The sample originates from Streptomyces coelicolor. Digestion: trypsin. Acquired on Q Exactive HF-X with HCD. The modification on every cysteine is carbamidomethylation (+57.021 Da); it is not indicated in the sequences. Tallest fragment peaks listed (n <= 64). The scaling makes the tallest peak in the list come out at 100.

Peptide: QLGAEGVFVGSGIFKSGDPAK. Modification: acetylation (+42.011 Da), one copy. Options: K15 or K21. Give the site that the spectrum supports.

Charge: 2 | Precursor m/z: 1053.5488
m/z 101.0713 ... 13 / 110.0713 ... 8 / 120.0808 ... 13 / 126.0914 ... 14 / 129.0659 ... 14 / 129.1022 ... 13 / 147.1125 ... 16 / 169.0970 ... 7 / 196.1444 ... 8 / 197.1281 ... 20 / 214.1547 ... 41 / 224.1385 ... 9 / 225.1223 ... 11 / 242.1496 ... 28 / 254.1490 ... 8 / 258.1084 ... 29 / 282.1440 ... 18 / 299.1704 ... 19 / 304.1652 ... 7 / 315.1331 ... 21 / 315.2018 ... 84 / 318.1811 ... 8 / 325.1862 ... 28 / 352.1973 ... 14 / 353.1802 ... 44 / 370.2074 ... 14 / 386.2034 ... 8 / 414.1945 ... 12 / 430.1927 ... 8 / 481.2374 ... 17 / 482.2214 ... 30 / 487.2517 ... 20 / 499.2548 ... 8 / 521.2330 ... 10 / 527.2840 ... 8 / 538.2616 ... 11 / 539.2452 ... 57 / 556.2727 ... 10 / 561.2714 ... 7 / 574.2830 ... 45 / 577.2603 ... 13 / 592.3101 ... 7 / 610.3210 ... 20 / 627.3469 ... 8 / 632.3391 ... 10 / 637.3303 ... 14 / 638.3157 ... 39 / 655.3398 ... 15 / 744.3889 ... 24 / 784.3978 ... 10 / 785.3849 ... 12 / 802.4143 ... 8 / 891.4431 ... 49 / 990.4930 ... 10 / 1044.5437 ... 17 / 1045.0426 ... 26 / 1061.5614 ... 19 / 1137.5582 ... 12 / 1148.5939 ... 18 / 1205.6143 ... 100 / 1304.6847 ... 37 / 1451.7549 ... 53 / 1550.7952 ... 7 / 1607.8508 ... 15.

y3 at 315.2018, y5 at 487.2517 and y6 at 574.2830 can be matched with the modification on K15, but not with it on K21. The site of modification is K15; the peptide is QLGAEGVFVGSGIFK(+42.01)SGDPAK.

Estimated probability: 0.99
Peak assignments: y1 at 147.1125, y3 at 315.2018, y5 at 487.2517, y6 at 574.2830, y7 at 744.3889, y10 at 1061.5614, y11 at 1148.5939, y12 at 1205.6143, y13 at 1304.6847, y14 at 1451.7549, y16 at 1607.8508, b2 at 242.1496, b3 at 299.1704, b4 at 370.2074, b5 at 499.2548, b6 at 556.2727, b7 at 655.3398, b8 at 802.4143, y1-H2O at 129.1022, b2-H2O at 224.1385, b2-NH3 at 225.1223, b3-NH3 at 282.1440, b4-H2O at 352.1973, b4-NH3 at 353.1802, b5-H2O at 481.2374, b5-NH3 at 482.2214, b6-H2O at 538.2616, b6-NH3 at 539.2452, b7-H2O at 637.3303, b7-NH3 at 638.3157, b8-H2O at 784.3978, b8-NH3 at 785.3849, a1 at 101.0713, a2 at 214.1547, a7 at 627.3469, precursor-H2O++ at 1044.5437, precursor-NH3++ at 1045.0426, int GA at 129.0659, int PA at 169.0970, int GAE at 258.1084, int GVF at 304.1652, int FK(+42.01) at 318.1811, int K(+42.01)SGD at 430.1927, imm F at 120.0808, imm K(ac)-NH3 at 126.0914